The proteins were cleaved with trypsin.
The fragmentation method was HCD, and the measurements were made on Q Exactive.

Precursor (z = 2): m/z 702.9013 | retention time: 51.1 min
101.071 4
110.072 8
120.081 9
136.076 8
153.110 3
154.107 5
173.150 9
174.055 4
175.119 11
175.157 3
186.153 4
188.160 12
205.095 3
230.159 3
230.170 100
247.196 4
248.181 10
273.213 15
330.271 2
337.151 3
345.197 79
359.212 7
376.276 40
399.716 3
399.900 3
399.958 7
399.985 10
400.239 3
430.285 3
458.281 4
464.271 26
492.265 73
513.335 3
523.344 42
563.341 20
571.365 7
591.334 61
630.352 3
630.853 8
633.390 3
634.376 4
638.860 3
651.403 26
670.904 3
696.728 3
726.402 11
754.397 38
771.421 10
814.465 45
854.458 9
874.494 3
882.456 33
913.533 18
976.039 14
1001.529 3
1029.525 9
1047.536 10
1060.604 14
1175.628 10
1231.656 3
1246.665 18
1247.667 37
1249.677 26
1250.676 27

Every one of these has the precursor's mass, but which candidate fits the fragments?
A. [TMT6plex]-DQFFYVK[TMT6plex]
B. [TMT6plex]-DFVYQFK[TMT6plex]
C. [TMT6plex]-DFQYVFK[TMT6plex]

Best fit: B
Ion types: b and y; matched: 4 for A, 12 for B and 8 for C.

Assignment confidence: firm, 99%
Assignments: 230.170 (intact tag); 345.197 (b1); 492.265 (b2); 591.334 (b3); 814.465 (y4); 523.344 (y2); 376.276 (y1); 754.397 (b4); 882.456 (b5); 651.403 (y3); 464.271 (a2); 563.341 (a3); 913.533 (y5); 1060.604 (y6); 726.402 (a4); 120.081 (imm F); 1029.525 (b6); 854.458 (a5); 136.076 (imm Y); 634.376 (y3-17); 101.071 (imm Q); 1001.529 (a6); 633.390 (y3-18)